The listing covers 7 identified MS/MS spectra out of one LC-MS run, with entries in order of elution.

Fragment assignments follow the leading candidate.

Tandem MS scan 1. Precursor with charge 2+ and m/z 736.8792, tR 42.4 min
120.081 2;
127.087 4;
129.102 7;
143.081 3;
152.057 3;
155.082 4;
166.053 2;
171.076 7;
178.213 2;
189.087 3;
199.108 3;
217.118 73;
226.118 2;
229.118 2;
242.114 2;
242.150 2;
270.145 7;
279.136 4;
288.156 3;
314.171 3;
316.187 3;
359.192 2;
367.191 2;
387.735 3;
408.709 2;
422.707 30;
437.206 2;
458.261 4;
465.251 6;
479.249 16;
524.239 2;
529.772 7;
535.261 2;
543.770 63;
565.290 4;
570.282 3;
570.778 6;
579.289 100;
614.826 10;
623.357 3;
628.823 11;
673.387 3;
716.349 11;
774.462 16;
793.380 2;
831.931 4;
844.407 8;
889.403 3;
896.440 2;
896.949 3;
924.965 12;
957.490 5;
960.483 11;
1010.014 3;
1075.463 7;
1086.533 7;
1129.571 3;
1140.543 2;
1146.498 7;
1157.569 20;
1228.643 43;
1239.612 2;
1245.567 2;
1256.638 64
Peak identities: 120.081 = Imm-F, 199.108 = y(2)-H2O, 217.118 = y(2), 242.150 = int. QI, 314.171 = int. IEA, 316.187 = y(3), 422.707 = b(7)++, 479.249 = b(8)++, 535.261 = b(9)-NH3++, 543.770 = b(9)++, 570.282 = b(10)-H2O++, 570.778 = b(10)-NH3++, 579.289 = b(5), 628.823 = b(11)++, 716.349 = b(6), 844.407 = b(7), 957.490 = b(8), 1086.533 = b(9), 1129.571 = a(10), 1140.543 = b(10)-NH3, 1157.569 = b(10), 1228.643 = a(11), 1239.612 = b(11)-NH3, 1256.638 = b(11)
Peptide call: SSFRTHQIEAVPT
ID confidence: 99%
Monoisotopic mass: 1471.7419 Da
Organism: Homo sapiens
Observed mass: 1471.744 Da
Order not shown by the fragments: S1-T5, P12-T13

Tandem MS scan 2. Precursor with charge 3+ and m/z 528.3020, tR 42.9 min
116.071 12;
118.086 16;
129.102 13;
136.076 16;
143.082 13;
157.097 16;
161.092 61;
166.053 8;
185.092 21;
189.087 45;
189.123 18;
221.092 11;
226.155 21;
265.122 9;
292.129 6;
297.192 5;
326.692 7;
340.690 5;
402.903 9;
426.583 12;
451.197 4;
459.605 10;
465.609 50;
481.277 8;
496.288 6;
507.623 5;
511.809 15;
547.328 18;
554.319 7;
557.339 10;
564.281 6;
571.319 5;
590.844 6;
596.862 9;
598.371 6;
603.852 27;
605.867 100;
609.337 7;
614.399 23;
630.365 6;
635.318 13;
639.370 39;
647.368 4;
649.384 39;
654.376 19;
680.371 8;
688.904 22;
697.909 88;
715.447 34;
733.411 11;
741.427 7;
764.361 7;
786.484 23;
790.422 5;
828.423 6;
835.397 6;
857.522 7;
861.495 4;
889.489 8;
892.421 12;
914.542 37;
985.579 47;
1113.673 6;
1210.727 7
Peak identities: 118.086 = y(1), 143.082 = int. AA, 157.097 = int. SP-CO, 161.092 = a(2), 185.092 = int. SP, 189.087 = b(2), 189.123 = y(2), 226.155 = int. PK, 297.192 = int. PKA, 465.609 = y(15)+++, 481.277 = int. PSPKA, 496.288 = int. PKAGAA, 557.339 = y(12)++, 596.862 = y(13)-H2O++, 605.867 = y(13)++, 614.399 = y(6), 649.384 = y(14)++, 688.904 = y(15)-H2O++, 697.909 = y(15)++, 715.447 = y(7), 733.411 = b(16)++, 741.427 = y(16)++, 786.484 = y(8), 857.522 = y(9), 914.542 = y(10), 985.579 = y(11), 1113.673 = y(12), 1210.727 = y(13)
Peptide call: TSPSPKAGAATGRIVAV
ID confidence: 99%
Monoisotopic mass: 1581.8839 Da
Organism: Homo sapiens
Observed mass: 1581.884 Da
Order not shown by the fragments: G12-V15

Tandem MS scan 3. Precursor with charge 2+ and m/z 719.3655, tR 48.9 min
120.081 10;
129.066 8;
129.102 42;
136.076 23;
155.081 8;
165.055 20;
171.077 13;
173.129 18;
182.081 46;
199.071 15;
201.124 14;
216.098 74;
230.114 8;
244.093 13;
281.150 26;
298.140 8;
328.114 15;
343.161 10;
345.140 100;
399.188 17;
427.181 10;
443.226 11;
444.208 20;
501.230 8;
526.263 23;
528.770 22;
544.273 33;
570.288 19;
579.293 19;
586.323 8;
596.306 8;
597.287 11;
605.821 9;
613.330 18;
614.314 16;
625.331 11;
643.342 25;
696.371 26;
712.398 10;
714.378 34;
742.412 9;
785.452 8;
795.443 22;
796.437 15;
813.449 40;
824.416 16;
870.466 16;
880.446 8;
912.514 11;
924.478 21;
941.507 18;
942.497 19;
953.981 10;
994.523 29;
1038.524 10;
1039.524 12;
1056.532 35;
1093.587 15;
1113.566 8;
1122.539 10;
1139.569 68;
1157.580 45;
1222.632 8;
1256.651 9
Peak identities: 136.076 = Imm-Y, 173.129 = int. TV-CO, 182.081 = y(1), 199.071 = b(2)-NH3, 201.124 = int. TV, 216.098 = b(2), 244.093 = int. NE, 281.150 = y(2), 328.114 = b(3)-NH3, 343.161 = int. NEV, 345.140 = b(3), 427.181 = b(4)-NH3, 443.226 = int. KQAD, 444.208 = b(4), 501.230 = b(5), 528.770 = b(10)++, 570.288 = b(11)-H2O++, 579.293 = b(11)++, 586.323 = a(6), 596.306 = b(6)-H2O, 597.287 = b(6)-NH3, 614.314 = b(6), 742.412 = b(7), 824.416 = y(7), 870.466 = b(8), 924.478 = b(9)-NH3, 941.507 = b(9), 994.523 = y(9), 1038.524 = b(10)-H2O, 1039.524 = b(10)-H2O iso1, 1056.532 = b(10), 1093.587 = y(10), 1139.569 = b(11)-H2O, 1157.580 = b(11), 1222.632 = y(11), 1256.651 = b(12)
Peptide call: TNEVGLKQADTVY
ID confidence: 99%
Monoisotopic mass: 1436.7147 Da
Organism: Homo sapiens
Observed mass: 1436.716 Da
Order not shown by the fragments: T1-N2

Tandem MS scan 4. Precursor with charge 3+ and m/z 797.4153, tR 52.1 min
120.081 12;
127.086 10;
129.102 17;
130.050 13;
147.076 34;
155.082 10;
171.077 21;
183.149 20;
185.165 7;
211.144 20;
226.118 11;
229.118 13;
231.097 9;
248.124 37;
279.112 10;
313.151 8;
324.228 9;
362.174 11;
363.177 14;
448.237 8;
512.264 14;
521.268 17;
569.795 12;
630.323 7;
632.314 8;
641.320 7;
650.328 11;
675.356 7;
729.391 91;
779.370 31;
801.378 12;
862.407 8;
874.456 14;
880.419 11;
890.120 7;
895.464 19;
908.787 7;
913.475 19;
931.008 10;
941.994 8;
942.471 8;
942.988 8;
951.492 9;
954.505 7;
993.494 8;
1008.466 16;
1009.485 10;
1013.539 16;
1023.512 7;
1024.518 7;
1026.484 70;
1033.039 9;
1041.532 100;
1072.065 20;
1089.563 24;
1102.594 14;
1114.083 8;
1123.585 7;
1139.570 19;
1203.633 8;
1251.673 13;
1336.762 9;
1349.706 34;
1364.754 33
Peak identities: 130.050 = y(1)-NH3, 147.076 = y(1), 183.149 = int. PL-CO, 185.165 = a(2), 211.144 = int. PL, 226.118 = int. QP, 231.097 = y(2)-NH3, 248.124 = y(2), 313.151 = int. PSQ, 324.228 = int. PLL, 363.177 = int. PQH, 448.237 = b(9)-H2O++, 512.264 = b(10)-H2O++, 521.268 = b(10)++, 569.795 = b(11)++, 650.328 = int. PQHSSL, 675.356 = y(12)++, 729.391 = b(7), 801.378 = y(7), 895.464 = b(9)-H2O, 913.475 = b(9), 941.994 = b(18)-H2O++, 1008.466 = y(9)-H2O, 1013.539 = a(10), 1023.512 = b(10)-H2O, 1024.518 = b(10)-H2O iso1, 1026.484 = y(9), 1041.532 = b(10), 1072.065 = b(20)++, 1114.083 = b(21)-NH3++, 1139.570 = y(10), 1251.673 = b(12), 1336.762 = a(13), 1349.706 = y(12), 1364.754 = b(13)
Peptide call: VLTRSGDPSQPLLPQHSSLETQ
ID confidence: 90%
Monoisotopic mass: 2389.2238 Da
Organism: Homo sapiens
Observed mass: 2389.224 Da
Order not shown by the fragments: V1-D7, P8-S9, P14-Q15, H16-E20

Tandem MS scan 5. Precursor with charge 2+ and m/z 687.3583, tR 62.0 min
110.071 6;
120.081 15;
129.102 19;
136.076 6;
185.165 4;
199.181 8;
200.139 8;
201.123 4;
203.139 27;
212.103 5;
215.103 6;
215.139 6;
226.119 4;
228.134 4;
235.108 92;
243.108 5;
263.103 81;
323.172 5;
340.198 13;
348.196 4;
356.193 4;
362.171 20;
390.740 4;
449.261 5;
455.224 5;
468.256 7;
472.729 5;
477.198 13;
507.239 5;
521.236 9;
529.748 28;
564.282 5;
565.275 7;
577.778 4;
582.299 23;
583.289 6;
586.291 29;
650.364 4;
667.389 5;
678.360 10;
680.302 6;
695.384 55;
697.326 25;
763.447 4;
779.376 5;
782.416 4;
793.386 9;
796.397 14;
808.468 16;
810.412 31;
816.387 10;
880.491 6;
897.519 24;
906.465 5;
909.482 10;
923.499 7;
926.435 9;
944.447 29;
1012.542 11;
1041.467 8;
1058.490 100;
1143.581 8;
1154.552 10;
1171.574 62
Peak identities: 120.081 = Imm-F, 200.139 = int. NL-CO, 203.139 = y(2), 212.103 = int. PN, 215.103 = int. VD, 228.134 = int. NL, 235.108 = a(2), 243.108 = int. QN, 263.103 = b(2), 340.198 = int. PNK, 356.193 = int. QNL, 362.171 = b(3), 449.261 = y(8)++, 455.224 = int. DPNK, 468.256 = int. PNKQ, 472.729 = b(8)++, 477.198 = b(4), 521.236 = b(9)-NH3++, 529.748 = b(9)++, 577.778 = b(10)-NH3++, 582.299 = int. PNKQN, 586.291 = b(10)++, 695.384 = int. PNKQNL, 816.387 = b(7), 880.491 = y(8)-NH3, 897.519 = y(8), 926.435 = b(8)-H2O, 944.447 = b(8), 1012.542 = y(9), 1041.467 = b(9)-NH3, 1058.490 = b(9), 1143.581 = a(10), 1154.552 = b(10)-NH3, 1171.574 = b(10)
Peptide call: DFVDPNKQNLIA
ID confidence: 99%
Monoisotopic mass: 1372.6987 Da
Organism: Homo sapiens
Observed mass: 1372.702 Da
Order not shown by the fragments: D1-F2, P5-K7, I11-A12

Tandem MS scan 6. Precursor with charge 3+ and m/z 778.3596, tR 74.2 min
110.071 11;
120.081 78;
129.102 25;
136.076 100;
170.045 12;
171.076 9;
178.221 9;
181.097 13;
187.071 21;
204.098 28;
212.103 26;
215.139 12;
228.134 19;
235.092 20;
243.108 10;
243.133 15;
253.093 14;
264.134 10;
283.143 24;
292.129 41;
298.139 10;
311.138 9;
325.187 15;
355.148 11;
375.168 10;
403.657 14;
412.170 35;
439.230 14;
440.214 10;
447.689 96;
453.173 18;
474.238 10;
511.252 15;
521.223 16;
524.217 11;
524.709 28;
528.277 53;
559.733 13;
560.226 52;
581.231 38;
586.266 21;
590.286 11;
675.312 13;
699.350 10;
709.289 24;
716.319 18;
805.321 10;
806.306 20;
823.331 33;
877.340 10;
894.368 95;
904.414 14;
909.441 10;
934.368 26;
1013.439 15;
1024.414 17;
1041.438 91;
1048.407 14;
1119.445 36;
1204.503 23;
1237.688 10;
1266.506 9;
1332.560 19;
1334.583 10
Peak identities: 110.071 = Imm-H, 120.081 = Imm-F, 136.076 = Imm-Y, 187.071 = y(2)-NH3, 204.098 = y(2), 212.103 = int. PN, 228.134 = int. QV, 243.108 = int. QN, 253.093 = b(2), 264.134 = int. YQ-CO, 283.143 = int. FY-CO, 292.129 = int. YQ, 311.138 = int. FY, 325.187 = int. PNL, 355.148 = b(6)++, 375.168 = int. LNM[Oxidation], 403.657 = b(7)-NH3++, 412.170 = b(7)++, 439.230 = int. PNLN, 447.689 = b(8)++, 453.173 = b(4), 474.238 = int. VLNM[Oxidation], 511.252 = y(5)-NH3, 521.223 = b(9)++, 528.277 = y(5), 581.231 = b(5), 675.312 = y(6), 709.289 = b(6), 716.319 = b(12)++, 805.321 = b(7)-H2O, 806.306 = b(7)-NH3, 823.331 = b(7), 877.340 = b(8)-NH3, 894.368 = b(8), 1013.439 = a(9), 1024.414 = b(9)-NH3, 1041.438 = b(9), 1204.503 = b(10), 1332.560 = b(11)
Peptide call: HDEAQQNAFYQVLNM[Oxidation]PNLNA
ID confidence: 99%
Monoisotopic mass: 2332.0542 Da
Organism: Staphylococcus aureus
Observed mass: 2332.057 Da
Order not shown by the fragments: H1-D2, E3-A4, L13-N14, P16-L18, N19-A20

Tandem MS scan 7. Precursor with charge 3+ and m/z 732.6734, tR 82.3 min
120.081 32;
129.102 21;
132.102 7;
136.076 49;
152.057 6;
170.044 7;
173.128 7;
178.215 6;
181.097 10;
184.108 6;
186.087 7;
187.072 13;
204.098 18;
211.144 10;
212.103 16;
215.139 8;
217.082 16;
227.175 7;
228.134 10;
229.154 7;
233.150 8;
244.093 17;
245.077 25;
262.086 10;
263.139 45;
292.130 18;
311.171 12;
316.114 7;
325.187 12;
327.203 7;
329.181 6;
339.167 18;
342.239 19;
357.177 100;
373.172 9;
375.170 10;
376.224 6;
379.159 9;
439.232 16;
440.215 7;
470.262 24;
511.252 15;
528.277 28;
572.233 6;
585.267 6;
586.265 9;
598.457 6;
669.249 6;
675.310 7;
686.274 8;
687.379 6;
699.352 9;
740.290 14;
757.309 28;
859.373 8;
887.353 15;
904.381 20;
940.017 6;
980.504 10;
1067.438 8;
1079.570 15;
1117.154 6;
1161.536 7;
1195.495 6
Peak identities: 120.081 = Imm-F, 136.076 = Imm-Y, 186.087 = y(2)-H2O, 187.072 = y(2)-NH3, 204.098 = y(2), 217.082 = a(2), 245.077 = b(2), 316.114 = b(3), 325.187 = int. PNL, 327.203 = int. VLN, 375.170 = int. LNM[Oxidation], 439.232 = int. PNLN, 511.252 = y(5)-NH3, 528.277 = y(5), 572.233 = b(5), 669.249 = b(6)-NH3, 675.310 = y(6), 686.274 = b(6), 740.290 = b(7)-NH3, 757.309 = b(7), 887.353 = b(8)-NH3, 904.381 = b(8), 1067.438 = b(9), 1195.495 = b(10)
Peptide call: DEAQQNAFYQVLNM[Oxidation]PNLNA
ID confidence: 99%
Monoisotopic mass: 2194.9953 Da
Organism: Staphylococcus aureus
Observed mass: 2194.998 Da
Order not shown by the fragments: D1-E2, V11-N13, P15-L17, N18-A19

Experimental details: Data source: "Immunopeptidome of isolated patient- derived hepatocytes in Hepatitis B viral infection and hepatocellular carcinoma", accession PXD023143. The sample under study is from Homo sapiens. There was no protease digestion in this experiment. Acquired on Orbitrap Fusion Lumos with HCD.